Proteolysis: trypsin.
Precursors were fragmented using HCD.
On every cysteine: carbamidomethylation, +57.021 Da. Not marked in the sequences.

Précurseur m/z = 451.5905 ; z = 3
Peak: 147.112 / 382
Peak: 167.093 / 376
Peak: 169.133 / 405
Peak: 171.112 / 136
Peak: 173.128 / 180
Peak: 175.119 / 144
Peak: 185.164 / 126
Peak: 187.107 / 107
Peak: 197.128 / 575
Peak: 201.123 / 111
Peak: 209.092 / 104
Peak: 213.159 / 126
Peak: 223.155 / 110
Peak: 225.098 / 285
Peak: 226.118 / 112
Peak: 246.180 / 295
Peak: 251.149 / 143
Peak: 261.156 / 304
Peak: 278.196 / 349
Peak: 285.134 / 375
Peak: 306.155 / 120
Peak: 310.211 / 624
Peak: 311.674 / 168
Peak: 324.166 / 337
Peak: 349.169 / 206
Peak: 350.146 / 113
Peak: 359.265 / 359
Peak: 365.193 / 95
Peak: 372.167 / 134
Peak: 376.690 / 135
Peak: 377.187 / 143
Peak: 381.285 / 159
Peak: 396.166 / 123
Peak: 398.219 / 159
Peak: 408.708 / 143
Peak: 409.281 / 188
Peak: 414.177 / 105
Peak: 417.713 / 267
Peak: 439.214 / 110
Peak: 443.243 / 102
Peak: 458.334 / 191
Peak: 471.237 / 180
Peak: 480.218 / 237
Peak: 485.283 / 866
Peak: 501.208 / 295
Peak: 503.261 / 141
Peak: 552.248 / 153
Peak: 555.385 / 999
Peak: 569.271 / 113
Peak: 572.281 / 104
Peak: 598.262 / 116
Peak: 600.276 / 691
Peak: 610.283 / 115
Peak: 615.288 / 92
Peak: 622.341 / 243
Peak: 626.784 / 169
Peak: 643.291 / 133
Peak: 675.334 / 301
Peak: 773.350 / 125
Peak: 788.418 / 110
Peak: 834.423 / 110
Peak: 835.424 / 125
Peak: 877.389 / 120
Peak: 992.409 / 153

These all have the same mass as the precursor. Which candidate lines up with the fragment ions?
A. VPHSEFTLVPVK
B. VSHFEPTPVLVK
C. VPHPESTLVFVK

B fits best. Matches (b and y ions) = 6 for A, 11 for B and 4 for C.

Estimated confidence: almost certain
Assigned peaks:
* 147.112 = y1
* 187.107 = b2
* 246.180 = y2
* 278.196 = y5²⁺
* 306.155 = b3-H2O
* 310.211 = internal PVL
* 324.166 = b3
* 349.169 = b6²⁺
* 359.265 = y3
* 372.167 = internal SHF
* 396.166 = internal HFE-H2O
* 409.281 = internal PVLV
* 414.177 = internal HFE
* 439.214 = b8-H2O²⁺
* 458.334 = y4
* 471.237 = b4
* 501.208 = internal SHFE
* 555.385 = y5
* 572.281 = a5
* 600.276 = b5